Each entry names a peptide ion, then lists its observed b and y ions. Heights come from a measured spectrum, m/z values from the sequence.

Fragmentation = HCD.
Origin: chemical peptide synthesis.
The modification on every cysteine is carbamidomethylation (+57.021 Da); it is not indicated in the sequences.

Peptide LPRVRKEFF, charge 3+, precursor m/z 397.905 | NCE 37
BEGIN PEAKS
166.086(100%) = y1
440.280(90%) = b7 2+
539.811(84%) = y8 2+
375.758(67%) = b6 2+
311.711(18%) = b5 2+
367.245(18%) = b3
622.415(12%) = b5
513.814(11%) = b8 2+
313.155(10%) = y2
825.462(8%) = y6
211.144(3%) = b2
726.393(3%) = y5
570.292(2%) = y4
879.552(2%) = b7
END PEAKS

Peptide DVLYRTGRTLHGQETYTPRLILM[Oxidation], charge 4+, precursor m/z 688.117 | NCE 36
BEGIN PEAKS
166.053(100%) = y1
749.400(59%) = b13 2+
758.459(50%) = y6
824.443(43%) = b21 3+
749.054(33%) = b19 3+
813.921(30%) = b14 2+
656.860(28%) = b11 2+
542.950(27%) = b14 3+
279.137(27%) = y2
685.370(23%) = b12 2+
862.138(22%) = b22 3+
786.749(20%) = b20 3+
499.936(19%) = b13 3+
864.445(17%) = b15 2+
859.507(17%) = y7
576.632(16%) = b15 3+
215.103(10%) = b2
1022.570(9%) = y8
588.330(9%) = b10 2+
945.977(9%) = b16 2+
748.399(5%) = b6
805.420(5%) = b7
438.242(4%) = b11 3+
457.249(4%) = b12 3+
379.733(4%) = y6 2+
996.500(3%) = b17 2+
1123.618(3%) = y9
531.788(3%) = b9 2+
481.264(3%) = b8 2+
647.351(3%) = b5
844.445(2%) = y14 2+
664.669(2%) = b17 3+
328.187(2%) = b3
430.257(2%) = y7 2+
630.987(1%) = b16 3+
END PEAKS

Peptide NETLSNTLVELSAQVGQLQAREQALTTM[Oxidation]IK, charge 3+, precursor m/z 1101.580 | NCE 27
BEGIN PEAKS
244.093(100%) = b2
345.140(56%) = b3
1166.120(39%) = y21 2+
1045.057(38%) = y19 2+
1215.655(29%) = y22 2+
852.459(23%) = y15 2+
458.225(18%) = b4
1001.541(17%) = y18 2+
760.347(17%) = b7
1101.599(16%) = y20 2+
1423.258(16%) = y26 2+
609.328(15%) = y5
545.257(14%) = b5
873.431(12%) = b8
1272.197(11%) = y23 2+
1322.721(11%) = y24 2+
972.500(8%) = b9
966.023(8%) = y17 2+
901.993(8%) = y16 2+
407.232(7%) = y3
659.299(6%) = b6
508.280(6%) = y4
1379.742(6%) = y25 2+
147.113(6%) = y1
703.377(5%) = y12 2+
722.412(4%) = y6
759.919(4%) = y13 2+
260.197(3%) = y2
1277.688(3%) = y11
1255.646(3%) = b23 2+
1214.626(3%) = b11
1522.272(3%) = b28 2+
1127.095(2%) = b21 2+
END PEAKS

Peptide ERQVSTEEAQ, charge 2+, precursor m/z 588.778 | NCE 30
BEGIN PEAKS
147.076(100%) = y1
959.443(59%) = b8
1030.480(54%) = b9
218.114(51%) = y2
830.400(30%) = b7
513.278(21%) = b4
600.310(12%) = b5
701.358(11%) = b6
480.225(11%) = b8 2+
415.704(5%) = b7 2+
347.156(4%) = y3
414.210(3%) = b3
286.151(3%) = b2
515.744(2%) = b9 2+
664.278(2%) = y6
476.199(2%) = y4
577.246(2%) = y5
351.182(1%) = b6 2+
891.405(1%) = y8
END PEAKS

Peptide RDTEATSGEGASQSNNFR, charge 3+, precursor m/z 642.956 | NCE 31
BEGIN PEAKS
637.305(100%) = y5
852.396(77%) = y7
765.364(41%) = y6
1004.428(37%) = b10
818.364(36%) = b8
674.310(34%) = b6
947.406(31%) = b9
573.263(30%) = b5
980.454(28%) = y9
761.342(28%) = b7
502.718(26%) = b10 2+
550.273(23%) = y4
1075.465(21%) = b11
474.207(14%) = b9 2+
923.433(13%) = y8
502.226(13%) = b4
322.187(11%) = y2
426.702(11%) = y7 2+
538.236(10%) = b11 2+
175.119(10%) = y1
436.230(7%) = y3
581.752(6%) = b12 2+
1162.497(6%) = b12
409.686(6%) = b8 2+
689.297(5%) = b14 2+
555.252(4%) = y10 2+
287.135(4%) = b5 2+
383.186(4%) = y6 2+
337.659(4%) = b6 2+
490.731(4%) = y9 2+
1166.518(4%) = y11
462.220(3%) = y8 2+
1109.497(3%) = y10
373.183(3%) = b3
272.135(2%) = b2
END PEAKS

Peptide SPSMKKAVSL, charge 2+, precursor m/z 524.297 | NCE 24
BEGIN PEAKS
432.255(100%) = y8 2+
219.134(90%) = y2
458.750(85%) = b9 2+
829.460(78%) = b8
415.234(66%) = b8 2+
480.781(63%) = y9 2+
863.502(50%) = y8
185.092(34%) = b2
132.102(22%) = y1
645.429(21%) = y6
776.470(18%) = y7
730.392(18%) = b7
517.334(14%) = y5
272.124(12%) = b3
403.165(10%) = b4
659.354(10%) = b6
531.260(6%) = b5
318.202(5%) = y3
END PEAKS

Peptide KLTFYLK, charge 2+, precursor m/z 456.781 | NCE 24
BEGIN PEAKS
671.376(100%) = y5
784.460(98%) = y6
147.113(32%) = y1
766.450(26%) = b6
653.366(14%) = b5
242.186(12%) = b2
570.329(11%) = y4
260.197(11%) = y2
423.260(9%) = y3
490.302(3%) = b4
343.234(3%) = b3
END PEAKS

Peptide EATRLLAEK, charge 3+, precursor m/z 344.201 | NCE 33
BEGIN PEAKS
147.113(100%) = y1
347.193(67%) = y3
573.361(63%) = y5
276.155(31%) = y2
684.404(21%) = b6
201.087(17%) = b2
460.277(16%) = y4
415.758(12%) = y7 2+
755.441(6%) = b7
365.235(6%) = y6 2+
451.277(5%) = y8 2+
END PEAKS

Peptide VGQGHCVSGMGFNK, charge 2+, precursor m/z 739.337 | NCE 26
BEGIN PEAKS
689.803(100%) = y13 2+
740.340(93%) = y7
999.439(55%) = y9
147.113(35%) = y1
839.408(30%) = y8
261.156(30%) = y2
568.752(29%) = y10 2+
738.335(28%) = b7
479.236(25%) = b5
1217.519(23%) = b12
597.263(22%) = y11 2+
1193.519(22%) = y11
465.246(21%) = y4
666.285(20%) = b13 2+
639.267(20%) = b6
END PEAKS

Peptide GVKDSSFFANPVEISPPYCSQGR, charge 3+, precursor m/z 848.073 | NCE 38
BEGIN PEAKS
964.431(100%) = y8
867.378(46%) = y7
482.719(41%) = y8 2+
1051.463(39%) = y9
1293.589(22%) = y11
1053.500(19%) = b10
434.193(18%) = y7 2+
1164.547(17%) = y10
175.119(13%) = y1
770.325(13%) = y6
607.262(13%) = y5
721.352(12%) = b7
447.231(10%) = y4
157.097(10%) = b2
939.457(9%) = b9
244.129(5%) = b5 2+
400.219(4%) = b4
574.283(4%) = b6
304.134(4%) = y5 2+
360.199(4%) = y3
487.251(4%) = b5
232.140(3%) = y2
575.780(3%) = b11 2+
1392.658(3%) = y12
1378.664(2%) = b13
527.254(2%) = b10 2+
1489.710(2%) = y13
285.192(2%) = b3
470.232(2%) = b9 2+
1249.621(1%) = b12
END PEAKS

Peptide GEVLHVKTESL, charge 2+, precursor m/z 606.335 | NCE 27
BEGIN PEAKS
813.446(100%) = y7
286.140(75%) = b3
540.788(61%) = b10 2+
676.388(53%) = y6
635.351(48%) = b6
513.303(47%) = y9 2+
577.319(47%) = y5
463.769(44%) = y8 2+
219.134(43%) = y2
536.283(42%) = b5
407.227(41%) = y7 2+
926.531(34%) = y8
187.071(34%) = b2
497.272(31%) = b9 2+
993.536(30%) = b9
399.224(16%) = b4
763.446(14%) = b7
132.102(12%) = y1
449.224(9%) = y4
864.494(9%) = b8
1025.599(8%) = y9
110.071(7%) = immonium H
577.824(6%) = y10 2+
1080.568(5%) = b10
432.751(4%) = b8 2+
348.177(4%) = y3
END PEAKS